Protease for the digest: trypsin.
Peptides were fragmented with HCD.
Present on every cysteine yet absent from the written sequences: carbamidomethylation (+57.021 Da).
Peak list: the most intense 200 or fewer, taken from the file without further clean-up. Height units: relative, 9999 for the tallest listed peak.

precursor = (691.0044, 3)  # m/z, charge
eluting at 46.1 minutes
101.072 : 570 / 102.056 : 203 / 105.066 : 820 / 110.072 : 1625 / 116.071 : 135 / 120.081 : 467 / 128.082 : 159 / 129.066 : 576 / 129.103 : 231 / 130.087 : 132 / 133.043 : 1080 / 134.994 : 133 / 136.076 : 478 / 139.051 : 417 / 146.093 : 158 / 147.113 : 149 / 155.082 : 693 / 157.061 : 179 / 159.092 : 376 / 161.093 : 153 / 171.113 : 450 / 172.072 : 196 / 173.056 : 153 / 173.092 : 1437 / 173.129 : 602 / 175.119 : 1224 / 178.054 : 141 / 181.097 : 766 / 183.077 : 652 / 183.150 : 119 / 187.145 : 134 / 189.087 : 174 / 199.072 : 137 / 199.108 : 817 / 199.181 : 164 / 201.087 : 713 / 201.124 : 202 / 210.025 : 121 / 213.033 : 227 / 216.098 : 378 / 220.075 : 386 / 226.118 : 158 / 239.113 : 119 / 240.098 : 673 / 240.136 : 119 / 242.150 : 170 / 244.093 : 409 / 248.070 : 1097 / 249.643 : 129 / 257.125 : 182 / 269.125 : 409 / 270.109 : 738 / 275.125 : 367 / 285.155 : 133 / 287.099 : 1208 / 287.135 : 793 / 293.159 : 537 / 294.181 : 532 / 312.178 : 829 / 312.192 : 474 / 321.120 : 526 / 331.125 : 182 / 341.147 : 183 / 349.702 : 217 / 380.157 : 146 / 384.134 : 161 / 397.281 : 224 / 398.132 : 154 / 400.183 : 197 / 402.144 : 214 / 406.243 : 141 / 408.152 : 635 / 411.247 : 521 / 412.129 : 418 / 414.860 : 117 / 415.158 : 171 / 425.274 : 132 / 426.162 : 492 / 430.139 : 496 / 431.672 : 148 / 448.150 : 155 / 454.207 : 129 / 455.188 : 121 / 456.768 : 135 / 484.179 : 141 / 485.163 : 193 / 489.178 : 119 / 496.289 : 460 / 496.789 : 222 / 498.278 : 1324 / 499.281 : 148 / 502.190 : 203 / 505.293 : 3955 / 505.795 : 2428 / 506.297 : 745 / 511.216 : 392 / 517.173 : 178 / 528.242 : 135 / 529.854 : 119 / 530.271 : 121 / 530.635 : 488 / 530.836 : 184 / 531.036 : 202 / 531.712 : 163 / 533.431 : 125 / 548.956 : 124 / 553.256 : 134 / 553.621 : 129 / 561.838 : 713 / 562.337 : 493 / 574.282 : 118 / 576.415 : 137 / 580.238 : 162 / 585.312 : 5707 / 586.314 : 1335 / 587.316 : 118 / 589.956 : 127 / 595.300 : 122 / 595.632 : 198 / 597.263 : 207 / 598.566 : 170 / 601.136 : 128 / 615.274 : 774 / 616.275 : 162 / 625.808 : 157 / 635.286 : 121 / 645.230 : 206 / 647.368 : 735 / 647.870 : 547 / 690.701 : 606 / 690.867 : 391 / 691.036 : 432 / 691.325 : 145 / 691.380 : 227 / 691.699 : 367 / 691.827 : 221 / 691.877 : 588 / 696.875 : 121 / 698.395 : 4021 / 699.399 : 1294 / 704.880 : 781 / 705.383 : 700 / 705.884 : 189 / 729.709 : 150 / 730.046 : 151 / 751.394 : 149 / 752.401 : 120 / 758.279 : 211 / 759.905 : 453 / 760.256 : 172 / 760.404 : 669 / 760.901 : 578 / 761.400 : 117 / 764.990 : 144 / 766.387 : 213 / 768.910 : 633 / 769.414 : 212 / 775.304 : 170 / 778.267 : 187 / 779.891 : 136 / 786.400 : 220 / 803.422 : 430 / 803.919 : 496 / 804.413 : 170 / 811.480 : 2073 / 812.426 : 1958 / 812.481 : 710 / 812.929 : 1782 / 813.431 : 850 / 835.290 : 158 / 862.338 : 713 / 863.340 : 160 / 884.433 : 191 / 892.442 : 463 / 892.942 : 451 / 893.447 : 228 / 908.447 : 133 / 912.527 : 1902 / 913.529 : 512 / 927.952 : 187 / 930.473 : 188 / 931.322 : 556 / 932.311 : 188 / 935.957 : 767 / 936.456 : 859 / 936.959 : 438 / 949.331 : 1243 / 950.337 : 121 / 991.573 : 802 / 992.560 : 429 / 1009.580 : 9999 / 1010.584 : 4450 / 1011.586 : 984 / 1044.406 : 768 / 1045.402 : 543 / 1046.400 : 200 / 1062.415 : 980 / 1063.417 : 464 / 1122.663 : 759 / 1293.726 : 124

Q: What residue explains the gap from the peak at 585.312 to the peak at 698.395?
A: With a residue mass of 113.084, leucine or isoleucine (L/I) matches the gap of 113.083.

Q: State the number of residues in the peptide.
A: Its length is 19 residues.

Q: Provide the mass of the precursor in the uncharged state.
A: From (m/z − 1.00728) × 3 we get 2069.991 Da.

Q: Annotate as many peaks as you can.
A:
* 175.119 = y1 +R
* 312.178 = y2 +H
* 411.247 = y3 +V
* 498.278 = y4 +S
* 249.643 = y4^2
* 585.312 = y5 +S
* 293.159 = y5^2
* 698.395 = y6 +I
* 349.702 = y6^2
* 811.480 = y7 +L
* 406.243 = y7^2
* 912.527 = y8 +T
* 456.768 = y8^2
* 1009.580 = y9 +P
* 505.293 = y9^2
* 1122.663 = y10 +L
* 561.838 = y10^2
* 1293.726 = y12 +GN
* 647.368 = y12^2
* 704.880 = y13^2 +D
* 768.910 = y14^2 +Q
* 812.426 = y15^2 +S
* 892.442 = y16^2 +C
* 595.300 = y16^3
* 935.957 = y17^2 +S
* 201.087 = b2 +EA
* 448.150 = b4 +SC
* 778.267 = b7 +SQD
* 835.290 = b8 +G
* 949.331 = b9 +N
* 1062.415 = b10 +L
* 991.573 = y9-H2O
* 992.560 = y9-NH3
* 496.289 = y9-H2O^2
* 759.905 = y14-H2O^2
* 760.404 = y14-NH3^2
* 803.422 = y15-H2O^2
* 803.919 = y15-NH3^2
* 183.077 = b2-H2O
* 270.109 = b3-H2O
* 430.139 = b4-H2O
* 517.173 = b5-H2O
* 645.230 = b6-H2O
* 760.256 = b7-H2O
* 931.322 = b9-H2O
* 932.311 = b9-NH3
* 1044.406 = b10-H2O
* 102.056 = a1
* 173.092 = a2
* 171.113 = internal PT-CO
* 172.072 = internal GN
* 173.056 = internal DG
* 173.129 = internal IS-CO
* 181.097 = internal PT-H2O
* 199.108 = internal PT
* 201.124 = internal IS
* 216.098 = internal SQ
* 220.075 = internal SC-CO
* 244.093 = internal QD
* 248.070 = internal SC
* 285.155 = internal GNL
* 287.099 = internal DGN
* 294.181 = internal LPT-H2O
* 312.192 = internal LPT
* 331.125 = internal SQD
* 400.183 = internal DGNL
* 415.158 = internal QDGN
* 425.274 = internal LPTL
* 101.072 = immonium Q
* 110.072 = immonium H
* 133.043 = immonium C(cam)
* 496.789 = y9-H2O^2 isotope
* 499.281 = y4 isotope
* 505.795 = y9^2 isotope
* 506.297 = y9^2 2nd isotope
* 562.337 = y10^2 isotope
* 586.314 = y5 isotope
* 587.316 = y5 2nd isotope
* 595.632 = y16^3 isotope
* 647.870 = y12^2 isotope
* 699.399 = y6 isotope
* 705.383 = y13^2 isotope
* 705.884 = y13^2 2nd isotope
* 760.901 = y14-NH3^2 isotope
* 761.400 = y14-NH3^2 2nd isotope
* 769.414 = y14^2 isotope
* 812.481 = y7 isotope
* 812.929 = y15^2 isotope
* 813.431 = y15^2 2nd isotope
* 892.942 = y16^2 isotope
* 893.447 = y16^2 2nd isotope
* 913.529 = y8 isotope
* 936.456 = y17^2 isotope
* 936.959 = y17^2 2nd isotope
* 950.337 = b9 isotope
* 1010.584 = y9 isotope
* 1011.586 = y9 2nd isotope
* 1045.402 = b10-H2O isotope
* 1046.400 = b10-H2O 2nd isotope
* 1063.417 = b10 isotope

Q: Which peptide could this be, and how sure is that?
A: EASCSQDGNLPTLISSVHR 99%